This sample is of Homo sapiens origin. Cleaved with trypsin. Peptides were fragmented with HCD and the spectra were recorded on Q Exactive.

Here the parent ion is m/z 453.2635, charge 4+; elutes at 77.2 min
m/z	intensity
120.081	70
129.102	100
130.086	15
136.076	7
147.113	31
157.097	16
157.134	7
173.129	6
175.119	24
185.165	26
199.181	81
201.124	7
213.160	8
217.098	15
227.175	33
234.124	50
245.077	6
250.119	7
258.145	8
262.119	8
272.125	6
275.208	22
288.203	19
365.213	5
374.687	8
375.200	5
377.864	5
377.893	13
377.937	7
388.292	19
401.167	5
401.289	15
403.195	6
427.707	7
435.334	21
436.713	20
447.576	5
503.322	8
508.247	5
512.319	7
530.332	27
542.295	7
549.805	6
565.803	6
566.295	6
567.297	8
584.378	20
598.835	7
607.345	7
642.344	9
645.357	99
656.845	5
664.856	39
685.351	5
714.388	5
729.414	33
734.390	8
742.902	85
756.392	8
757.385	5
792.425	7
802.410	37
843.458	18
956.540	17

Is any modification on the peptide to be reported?
No modifications to list.

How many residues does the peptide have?
A total of 16 residues.

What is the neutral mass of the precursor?
From (m/z − 1.00728) × 4 we get 1809.025 Da.

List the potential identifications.
LLVGVDEKLNPEDIKK
How sure: confident

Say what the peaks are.
y1-H2O = 129.10 | b12-H2O++ = 645.36 | y13++ = 742.90 | a2 = 199.18 | y11++ = 664.86 | b2 = 227.18 | y6 = 729.41 | y1 = 147.11 | internal-LV-CO = 185.17 | y2 = 275.21 | y3 = 388.29 | y7 = 843.46 | y8 = 956.54 | internal-VG = 157.10 | y1-NH3 = 130.09 | y13-NH3++ = 734.39 | y4 = 503.32 | internal-LV = 213.16 | internal-EK = 258.15 | y10++ = 607.35 | y10-NH3++ = 598.84 | internal-DE = 245.08 | internal-GVD = 272.13 | y6++ = 365.21 | y12++ = 714.39 | internal-GVDE = 401.17

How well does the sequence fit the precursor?
Theoretical m/z = 453.2635, thus error = +0.1 ppm.

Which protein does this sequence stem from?
ATP-citrate synthase (ACLY, P53396), residues 152 to 167.